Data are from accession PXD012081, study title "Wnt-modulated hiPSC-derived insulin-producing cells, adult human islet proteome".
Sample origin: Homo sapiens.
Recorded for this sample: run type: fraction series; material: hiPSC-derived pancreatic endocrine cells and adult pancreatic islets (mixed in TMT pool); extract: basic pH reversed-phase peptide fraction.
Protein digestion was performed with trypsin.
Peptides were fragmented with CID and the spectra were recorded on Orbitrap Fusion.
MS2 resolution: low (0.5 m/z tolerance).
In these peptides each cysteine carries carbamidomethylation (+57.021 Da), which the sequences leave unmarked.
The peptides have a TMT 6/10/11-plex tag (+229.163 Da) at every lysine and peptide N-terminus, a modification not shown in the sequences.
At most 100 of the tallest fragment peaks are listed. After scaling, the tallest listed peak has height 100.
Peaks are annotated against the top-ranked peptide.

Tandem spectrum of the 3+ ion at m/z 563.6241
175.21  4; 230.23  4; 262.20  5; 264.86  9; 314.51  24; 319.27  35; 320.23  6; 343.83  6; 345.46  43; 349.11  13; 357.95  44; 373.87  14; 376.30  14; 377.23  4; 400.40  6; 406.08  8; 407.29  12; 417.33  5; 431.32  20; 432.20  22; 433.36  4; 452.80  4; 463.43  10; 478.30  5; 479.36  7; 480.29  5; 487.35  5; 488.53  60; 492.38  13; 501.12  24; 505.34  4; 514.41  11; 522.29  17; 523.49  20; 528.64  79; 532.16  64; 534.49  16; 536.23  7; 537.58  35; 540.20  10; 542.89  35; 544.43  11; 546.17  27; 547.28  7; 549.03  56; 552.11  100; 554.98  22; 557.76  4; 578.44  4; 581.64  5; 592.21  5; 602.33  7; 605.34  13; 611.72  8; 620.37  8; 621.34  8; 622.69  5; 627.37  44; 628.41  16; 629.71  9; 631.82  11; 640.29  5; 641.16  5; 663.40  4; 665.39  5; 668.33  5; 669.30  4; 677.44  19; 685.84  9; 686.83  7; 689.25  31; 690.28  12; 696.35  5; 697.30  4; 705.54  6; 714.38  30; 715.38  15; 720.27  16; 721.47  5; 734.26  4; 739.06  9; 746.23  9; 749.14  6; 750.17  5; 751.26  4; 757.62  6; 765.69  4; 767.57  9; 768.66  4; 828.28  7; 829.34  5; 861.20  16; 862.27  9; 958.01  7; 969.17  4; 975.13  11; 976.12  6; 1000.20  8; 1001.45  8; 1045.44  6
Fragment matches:
mz,ion
175.21,y1 +R
262.20,y2 +S
319.27,y3 +G
432.20,y4 +L
592.21,y5 +C
689.25,y6 +P
746.23,y7 +G
373.87,y7^2
861.20,y8 +N(+0.98)
431.32,y8^2
488.53,y9^2 +N
532.16,y10^2 +S
627.37,b4
549.03,b9^2
685.84,b11^2 +CL
696.35,b5-H2O
463.43,b7-H2O^2
540.20,b9-H2O^2
620.37,b10-H2O^2
714.38,b5 or b12^2
433.36,y4 13C
628.41,b4 13C
690.28,y6 13C
862.27,y8 13C
Ranking:
- GIQVSNN(+0.98)GPCLGSR, 0.85
Modifications: deamidation on N7
Formula: C66[13C]4H118N21[15N]O24S
Calculated mass: 1687.8515 Da
Precursor error: -0.6 ppm
Intensity explained: 35%
Organism: Homo sapiens
Neutral mass: 1687.850 Da
Order not fixed by the main ion series: G1-V4